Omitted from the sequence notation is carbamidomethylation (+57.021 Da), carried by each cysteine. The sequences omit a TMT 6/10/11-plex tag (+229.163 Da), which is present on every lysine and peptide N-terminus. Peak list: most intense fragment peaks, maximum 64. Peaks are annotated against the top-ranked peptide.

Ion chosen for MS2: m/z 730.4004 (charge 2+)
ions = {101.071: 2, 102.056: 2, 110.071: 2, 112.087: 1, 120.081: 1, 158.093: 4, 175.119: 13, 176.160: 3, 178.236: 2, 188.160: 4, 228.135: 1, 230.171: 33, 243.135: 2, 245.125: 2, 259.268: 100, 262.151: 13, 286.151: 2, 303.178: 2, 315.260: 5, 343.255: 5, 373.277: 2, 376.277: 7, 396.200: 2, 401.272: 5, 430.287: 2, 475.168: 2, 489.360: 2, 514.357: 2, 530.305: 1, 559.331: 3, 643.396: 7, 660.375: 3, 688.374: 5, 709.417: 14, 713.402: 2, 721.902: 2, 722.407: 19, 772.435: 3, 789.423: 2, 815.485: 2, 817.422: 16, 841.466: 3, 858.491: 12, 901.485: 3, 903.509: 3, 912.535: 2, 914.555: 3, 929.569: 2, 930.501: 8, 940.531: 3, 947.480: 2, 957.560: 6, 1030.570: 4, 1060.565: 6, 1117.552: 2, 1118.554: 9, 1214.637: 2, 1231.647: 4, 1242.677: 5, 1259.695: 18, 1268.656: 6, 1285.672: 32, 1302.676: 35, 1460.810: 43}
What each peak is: 175.119: y1; 303.178: y2; 530.305: y4; 643.396: y5; 772.435: y6; 901.485: y7; 1117.552: y9; 343.255: b1; 430.287: b2; 559.331: b3; 688.374: b4; 817.422: b5; 930.501: b6; 158.093: y1-NH3; 286.151: y2-NH3; 1268.656: b9-NH3; 315.260: a1; 660.375: a4; 789.423: a5; 475.168: int SEEE; 101.071: imm Q; 102.056: imm E; 112.087: imm R-NH3; 230.171: tag ion
Possible peptides:
  LSEEELVQQR - 99%
Mods: only the fixed ones
Error: -1.3 ppm
Explained intensity: 26%
Bond coverage: 8 of 9
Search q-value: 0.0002
Residues the ladder does not order: V7-Q8

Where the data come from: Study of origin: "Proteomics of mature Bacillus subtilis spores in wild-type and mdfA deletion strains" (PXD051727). The sample under study is from Bacillus subtilis PY79. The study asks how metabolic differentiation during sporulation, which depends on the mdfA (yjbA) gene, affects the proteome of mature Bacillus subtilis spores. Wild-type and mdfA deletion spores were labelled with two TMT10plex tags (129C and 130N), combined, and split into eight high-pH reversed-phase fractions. Experimental condition: strain: PY79; material: mature spores; extract: high pH reversed-phase peptide fraction; fraction: 1. The proteins were cleaved with trypsin. Acquisition was done on Orbitrap Fusion.